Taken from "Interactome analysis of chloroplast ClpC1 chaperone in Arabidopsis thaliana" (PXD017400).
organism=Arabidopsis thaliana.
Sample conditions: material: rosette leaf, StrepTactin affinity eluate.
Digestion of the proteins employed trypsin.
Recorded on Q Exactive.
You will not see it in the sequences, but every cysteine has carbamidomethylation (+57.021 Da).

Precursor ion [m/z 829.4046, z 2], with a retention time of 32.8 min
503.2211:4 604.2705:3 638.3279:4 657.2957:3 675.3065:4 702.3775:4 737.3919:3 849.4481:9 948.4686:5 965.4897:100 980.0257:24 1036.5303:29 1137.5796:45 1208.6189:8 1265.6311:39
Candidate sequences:
- GTAYGATAPMVAAFSSR, probability 90%
Modified residues: none | Elemental formula: C72H112N20O23S | Calculated monoisotopic mass: 1656.7930 Da | Precursor mass error: +1.0 ppm | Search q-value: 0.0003 | Observed mass: 1656.795 Da
Fragment matches: 638.3279: y_6, 737.3919: y_7, 965.4897: y_9, 1036.5303: y_10, 1137.5796: y_11, 1208.6189: y_12, 1265.6311: y_13, 948.4686: y_9-NH3, 503.2211: b_6-H2O, 604.2705: b_7-H2O, 675.3065: b_8-H2O